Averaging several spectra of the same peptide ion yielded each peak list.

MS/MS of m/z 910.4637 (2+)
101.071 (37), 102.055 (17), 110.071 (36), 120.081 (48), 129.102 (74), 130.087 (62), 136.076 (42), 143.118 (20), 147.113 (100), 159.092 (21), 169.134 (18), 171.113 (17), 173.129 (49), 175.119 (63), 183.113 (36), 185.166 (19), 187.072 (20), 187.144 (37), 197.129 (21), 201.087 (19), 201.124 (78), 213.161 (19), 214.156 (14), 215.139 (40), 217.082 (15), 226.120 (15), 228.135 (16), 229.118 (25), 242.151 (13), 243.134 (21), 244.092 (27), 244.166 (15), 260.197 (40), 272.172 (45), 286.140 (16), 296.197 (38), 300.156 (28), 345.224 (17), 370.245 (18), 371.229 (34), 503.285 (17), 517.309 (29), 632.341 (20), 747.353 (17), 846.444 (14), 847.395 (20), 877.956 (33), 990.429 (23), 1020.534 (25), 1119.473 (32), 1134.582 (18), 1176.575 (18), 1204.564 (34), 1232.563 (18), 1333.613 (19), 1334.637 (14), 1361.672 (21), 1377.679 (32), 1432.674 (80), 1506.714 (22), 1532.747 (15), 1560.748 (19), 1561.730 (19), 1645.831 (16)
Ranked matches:
  VTIEGWNGPVEIDQIK + a sodium ion in place of a proton (+21.982 Da) (site open), secure
Protein: Uracil phosphoribosyltransferase (upp, P0A8F0); Residues: 52-67; Protein's organism: Escherichia coli
What each peak is: 101.071 [Imm-Q]; 102.055 [Imm-E]; 129.102 [y1-H2O]; 130.087 [y1-NH3]; 147.113 [y1]; 159.092 [Imm-W]; 173.129 [a2]; 183.113 [b2-H2O]; 201.124 [b2]; 260.197 [y2]; 296.197 [b3-H2O]; 300.156 [int IEG]; 370.245 [y3-H2O]; 371.229 [y3-NH3]; 503.285 [y4]; 1020.534 [y9]; 1134.582 [y10]; 1176.575 [a11]; 1204.564 [b11]; 1377.679 [y12]; 1432.674 [b13]; 1506.714 [y13]

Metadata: The sample originates from Escherichia coli. Fragmented using HCD.